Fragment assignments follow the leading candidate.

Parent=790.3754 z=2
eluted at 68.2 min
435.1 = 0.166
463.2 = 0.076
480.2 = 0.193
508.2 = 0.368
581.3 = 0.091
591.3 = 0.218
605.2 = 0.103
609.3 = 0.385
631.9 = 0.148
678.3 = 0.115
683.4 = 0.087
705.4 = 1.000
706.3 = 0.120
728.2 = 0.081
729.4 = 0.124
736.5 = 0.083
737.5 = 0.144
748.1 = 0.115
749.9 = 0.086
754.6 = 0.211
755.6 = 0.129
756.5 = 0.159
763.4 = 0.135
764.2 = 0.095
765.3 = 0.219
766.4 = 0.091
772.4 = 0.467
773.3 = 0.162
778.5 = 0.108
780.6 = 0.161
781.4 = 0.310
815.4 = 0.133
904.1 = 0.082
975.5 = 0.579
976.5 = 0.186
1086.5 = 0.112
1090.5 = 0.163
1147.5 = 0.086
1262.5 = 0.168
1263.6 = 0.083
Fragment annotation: 605.2 -> b6 | 631.9 -> y11^2 | 678.3 -> y5 | 705.4 -> y12^2 | 765.3 -> y6 | 766.4 -> y6 isotope | 781.4 -> p-H2O^2 | 815.4 -> b8 | 975.5 -> y8 | 976.5 -> y8 isotope | 1090.5 -> y9 | 1147.5 -> y10 | 1262.5 -> y11 | 1263.6 -> y11 isotope
Proposed peptides:
1) GIFN(deam)GDPLSC(cam)ETLR, 98%
Chemical formula: C67H106N18O24S | Monoisotopic mass: 1578.7348 Da | Error: +0.9 ppm | Explained intensity: 45% | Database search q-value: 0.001 | Precursor neutral mass: 1578.736 Da

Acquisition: Proteins were subjected to digestion with trypsin. The peptide ions were fragmented by CID. Low-resolution MS/MS; allow 0.5 m/z on fragment masses.